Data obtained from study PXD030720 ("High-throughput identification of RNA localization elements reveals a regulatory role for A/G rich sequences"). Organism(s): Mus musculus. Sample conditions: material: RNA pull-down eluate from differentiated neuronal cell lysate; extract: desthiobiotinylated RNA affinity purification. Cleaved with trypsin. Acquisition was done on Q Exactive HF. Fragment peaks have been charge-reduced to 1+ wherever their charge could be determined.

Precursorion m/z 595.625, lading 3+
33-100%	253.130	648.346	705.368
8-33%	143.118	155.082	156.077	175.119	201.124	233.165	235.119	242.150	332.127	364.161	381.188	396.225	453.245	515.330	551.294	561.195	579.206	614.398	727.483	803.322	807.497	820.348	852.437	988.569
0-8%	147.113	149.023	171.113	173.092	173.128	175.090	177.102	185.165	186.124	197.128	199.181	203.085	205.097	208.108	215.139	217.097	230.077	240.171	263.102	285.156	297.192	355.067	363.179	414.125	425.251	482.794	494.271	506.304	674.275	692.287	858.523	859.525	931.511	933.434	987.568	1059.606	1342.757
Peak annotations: 156.08 y(1); 253.13 y(2); 381.19 y(3); 494.27 y(4); 551.29 y(5); 648.35 y(6); 705.37 y(7); 852.44 y(8); 263.10 b(2); 579.21 b(5); 692.29 b(6); 820.35 b(7); 933.43 b(8); 235.12 y(2)-H2O; 363.18 y(3)-H2O; 364.16 y(3)-NH3; 561.20 b(5)-H2O; 674.28 b(6)-H2O; 803.32 b(7)-NH3; 143.12 GI-CO internal; 155.08 GP internal; 171.11 GI internal; 173.13 SI-CO internal; 177.10 FG-CO internal; 201.12 SI internal; 205.10 FG internal; 230.08 DN internal; 242.15 IQ internal; 396.23 PGIQ internal
Call: FDDNSIQLFGPGIQPH
P(correct): 99%
Alternative assignments: -
Modified residues: none
Formula: C81H117N21O25
Backbone bonds with an ion: 12 of 15
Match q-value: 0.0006
Species: Mus musculus
Stretches of unproven order: F1-D2, D3-S5